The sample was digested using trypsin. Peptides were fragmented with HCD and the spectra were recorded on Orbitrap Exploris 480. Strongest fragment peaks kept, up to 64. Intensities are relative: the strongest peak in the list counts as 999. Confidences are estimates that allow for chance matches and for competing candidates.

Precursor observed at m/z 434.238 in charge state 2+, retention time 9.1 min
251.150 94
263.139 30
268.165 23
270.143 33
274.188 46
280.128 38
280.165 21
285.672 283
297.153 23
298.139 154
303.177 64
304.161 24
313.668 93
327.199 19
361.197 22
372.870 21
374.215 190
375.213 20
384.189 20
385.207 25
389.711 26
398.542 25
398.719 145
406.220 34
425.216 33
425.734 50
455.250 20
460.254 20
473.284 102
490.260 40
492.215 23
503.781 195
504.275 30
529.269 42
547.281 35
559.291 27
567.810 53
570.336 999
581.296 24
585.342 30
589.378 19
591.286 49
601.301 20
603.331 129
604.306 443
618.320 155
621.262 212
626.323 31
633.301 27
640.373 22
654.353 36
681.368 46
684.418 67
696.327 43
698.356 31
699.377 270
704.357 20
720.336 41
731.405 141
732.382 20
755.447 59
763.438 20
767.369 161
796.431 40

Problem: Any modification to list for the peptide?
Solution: No, there is none to report.

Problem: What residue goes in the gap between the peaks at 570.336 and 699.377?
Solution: Observed difference: 129.041. Matching residue: glutamate (E). Residue mass: 129.043.

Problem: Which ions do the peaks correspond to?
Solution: y6 570.336, y6++ 285.672, y7 699.377, y4 374.215, b7-H2O 618.320, b3 298.139, y8++ 398.719, y5 473.284, y3 303.177, y7-H2O 681.368, y8 796.431, b3-H2O 280.128, a3 270.143, y8-H2O++ 389.711, internal PVA 268.165

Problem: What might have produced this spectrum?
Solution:
1. APEPVAAGR, 99%
Likely also present: VYGSGEVR (2+), giving b2 263.139, y2 274.188, y4 460.254, y5 547.281, y6 604.306, y7 767.369